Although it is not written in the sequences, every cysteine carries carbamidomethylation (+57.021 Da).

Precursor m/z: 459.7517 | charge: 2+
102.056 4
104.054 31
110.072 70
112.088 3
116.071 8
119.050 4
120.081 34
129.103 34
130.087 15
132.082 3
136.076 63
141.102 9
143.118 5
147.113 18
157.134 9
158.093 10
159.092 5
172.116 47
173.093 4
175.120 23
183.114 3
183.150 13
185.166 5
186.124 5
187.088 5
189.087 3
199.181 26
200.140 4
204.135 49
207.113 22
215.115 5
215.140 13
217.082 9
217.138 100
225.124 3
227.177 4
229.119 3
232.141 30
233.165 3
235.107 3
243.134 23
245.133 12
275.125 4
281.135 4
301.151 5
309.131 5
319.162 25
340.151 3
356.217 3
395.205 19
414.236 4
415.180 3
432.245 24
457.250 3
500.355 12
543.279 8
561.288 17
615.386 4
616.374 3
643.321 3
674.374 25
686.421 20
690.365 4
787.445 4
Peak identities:
* 147.113 = y1 +K
* 204.135 = y2 +G
* 319.162 = y3 +D
* 432.245 = y4 +L
* 561.288 = y5 +E
* 674.374 = y6 +I
* 245.133 = b2 +MI
* 129.103 = y1-H2O
* 130.087 = y1-NH3
* 186.124 = y2-H2O
* 301.151 = y3-H2O
* 414.236 = y4-H2O
* 543.279 = y5-H2O
* 217.138 = a2
* 356.217 = internal IIE
* 415.180 = internal ELDG
* 102.056 = immonium E
* 104.054 = immonium M
Ranked matches:
- MIIELDGK	almost certain
Theoretical neutral mass: 917.4892 Da; Intensity explained: 41%; Bonds covered: 6 of 7; Protein match: Small ribosomal subunit protein mS23 (rsm25, Q873E4); Position in protein: 100-107; Neutral mass: 917.489 Da

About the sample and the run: The sample was obtained from Neurospora crassa. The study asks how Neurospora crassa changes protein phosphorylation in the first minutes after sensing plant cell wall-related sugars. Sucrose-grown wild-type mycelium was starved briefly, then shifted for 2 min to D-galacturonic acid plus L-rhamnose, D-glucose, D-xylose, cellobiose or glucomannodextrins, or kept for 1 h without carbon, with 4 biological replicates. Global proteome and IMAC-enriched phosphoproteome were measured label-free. Conditions of this sample: strain: FGSC 2489; genotype: wild type; medium: Vogel's salts, pre-grown on 2% sucrose; treatment: cellobiose; dose: 0.5%; time: 2 minute. Protease used: trypsin. Acquired on Q Exactive.